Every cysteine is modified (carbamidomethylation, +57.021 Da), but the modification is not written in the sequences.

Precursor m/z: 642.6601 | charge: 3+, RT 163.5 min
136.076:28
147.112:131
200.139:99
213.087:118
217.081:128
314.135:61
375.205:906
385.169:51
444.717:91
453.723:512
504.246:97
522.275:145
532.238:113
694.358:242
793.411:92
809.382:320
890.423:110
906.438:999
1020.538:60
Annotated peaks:
y1+ 147.112
y3+ 375.205
y4+ 522.275
y6+ 694.358
y7+ 809.382
y8+ 906.438
y8++ 453.723
b2+ 217.081
b7+ 793.411
b9+ 1020.538
b16++ 890.423
y8-H2O++ 444.717
internal KA 200.139
internal PD 213.087
internal PDT 314.135
internal PDTA 385.169
internal PDTAF 532.238
Y immonium 136.076
Sequence: TDYKATLNLPDTAFPMK
Conf.: 99%
Other candidates: none found
PTMs: none; Molecular formula: C87H136N20O27S; Monoisotopic mass: 1924.9605 Da; Matched intensity: 98%; Bond coverage: 8 of 16; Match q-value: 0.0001; From protein: Isoleucine--tRNA ligase (ileS, Q88Q92); Species: Pseudomonas putida

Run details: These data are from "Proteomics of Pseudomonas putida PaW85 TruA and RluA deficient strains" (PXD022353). The material is from Pseudomonas putida KT2440. The digest was prepared with trypsin. Instrument = LTQ Orbitrap XL.